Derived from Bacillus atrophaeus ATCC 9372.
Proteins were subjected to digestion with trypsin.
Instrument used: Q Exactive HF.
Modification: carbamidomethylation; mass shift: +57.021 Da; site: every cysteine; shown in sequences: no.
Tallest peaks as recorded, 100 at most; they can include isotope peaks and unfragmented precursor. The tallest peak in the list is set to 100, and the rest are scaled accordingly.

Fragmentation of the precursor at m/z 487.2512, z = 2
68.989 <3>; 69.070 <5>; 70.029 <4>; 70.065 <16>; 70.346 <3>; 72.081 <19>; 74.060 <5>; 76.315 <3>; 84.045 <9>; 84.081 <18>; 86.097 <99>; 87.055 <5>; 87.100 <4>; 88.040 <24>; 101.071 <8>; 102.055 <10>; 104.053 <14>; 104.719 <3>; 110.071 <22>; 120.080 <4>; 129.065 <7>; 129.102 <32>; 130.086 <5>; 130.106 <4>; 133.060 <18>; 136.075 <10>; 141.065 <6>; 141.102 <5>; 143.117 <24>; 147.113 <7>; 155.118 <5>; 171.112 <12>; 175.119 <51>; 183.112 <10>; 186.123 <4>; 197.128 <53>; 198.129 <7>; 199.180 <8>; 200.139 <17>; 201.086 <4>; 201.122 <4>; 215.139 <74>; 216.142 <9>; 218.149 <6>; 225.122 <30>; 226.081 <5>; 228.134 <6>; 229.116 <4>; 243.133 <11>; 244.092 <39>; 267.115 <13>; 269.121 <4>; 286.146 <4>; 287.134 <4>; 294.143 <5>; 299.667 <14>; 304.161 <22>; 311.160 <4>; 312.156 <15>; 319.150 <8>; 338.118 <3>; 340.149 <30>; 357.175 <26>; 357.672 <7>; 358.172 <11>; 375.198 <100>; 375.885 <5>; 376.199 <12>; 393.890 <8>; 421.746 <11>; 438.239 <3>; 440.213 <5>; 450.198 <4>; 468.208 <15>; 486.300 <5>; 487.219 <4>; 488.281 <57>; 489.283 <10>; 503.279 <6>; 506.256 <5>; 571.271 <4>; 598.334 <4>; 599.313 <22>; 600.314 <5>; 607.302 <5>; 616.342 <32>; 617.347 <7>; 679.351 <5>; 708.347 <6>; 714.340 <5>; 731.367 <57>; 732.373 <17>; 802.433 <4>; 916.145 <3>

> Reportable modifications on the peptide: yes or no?
No modifications to list.

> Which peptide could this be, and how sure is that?
ELDQIAER - secure

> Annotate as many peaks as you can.
175.119 y1, 304.161 y2, 375.198 y3, 616.342 y5, 731.367 y6, 243.133 b2, 287.134 y2-NH3, 358.172 y3-NH3, 598.334 y5-H2O, 299.667 y5-H2O++, 714.340 y6-NH3, 225.122 b2-H2O, 340.149 b3-H2O, 468.208 b4-H2O, 102.055 a1, 215.139 a2, 201.086 int(AE), 201.122 int(LD-CO), 229.116 int(LD), 244.092 int(DQ), 357.175 int(LDQ), 84.045 immonium E-H2O, 86.097 immonium L/I, 88.040 immonium D, 101.071 immonium Q, 87.100 immonium L/I 13C, 216.142 a2 13C, 376.199 y3 13C, 617.347 y5 13C, 732.373 y6 13C

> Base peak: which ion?
For m/z 375.198, the assignment is y3: the last 3 residues (AER), charge 1+.

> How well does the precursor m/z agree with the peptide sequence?
Theoretical m/z 487.2511; mass error +0.2 ppm.

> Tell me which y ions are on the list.
y1, y2, y3, y5 and y6.

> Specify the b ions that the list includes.
b2.